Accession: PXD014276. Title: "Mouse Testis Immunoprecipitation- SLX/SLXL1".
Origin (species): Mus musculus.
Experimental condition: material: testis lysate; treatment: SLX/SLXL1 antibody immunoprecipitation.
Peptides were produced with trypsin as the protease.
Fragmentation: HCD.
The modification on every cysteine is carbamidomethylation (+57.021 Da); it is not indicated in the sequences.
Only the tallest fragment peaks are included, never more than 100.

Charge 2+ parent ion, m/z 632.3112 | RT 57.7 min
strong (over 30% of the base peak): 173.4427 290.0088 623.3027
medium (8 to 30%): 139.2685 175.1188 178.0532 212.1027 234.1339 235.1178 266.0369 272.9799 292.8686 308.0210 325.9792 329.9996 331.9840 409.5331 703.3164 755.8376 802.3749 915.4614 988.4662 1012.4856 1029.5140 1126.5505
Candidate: HPNIVSYYDR (0.99)
Elemental formula: C57H82N16O17; Theoretical neutral mass: 1262.6044 Da; Error: +2.7 ppm; Order not fixed by the main ion series: S6-D9
Matched peaks: 175.1188 = y1 | 703.3164 = y5 | 802.3749 = y6 | 915.4614 = y7 | 1029.5140 = y8 | 1126.5505 = y9 | 235.1178 = b2 | 1012.4856 = y8-17 | 623.3027 = p-18^2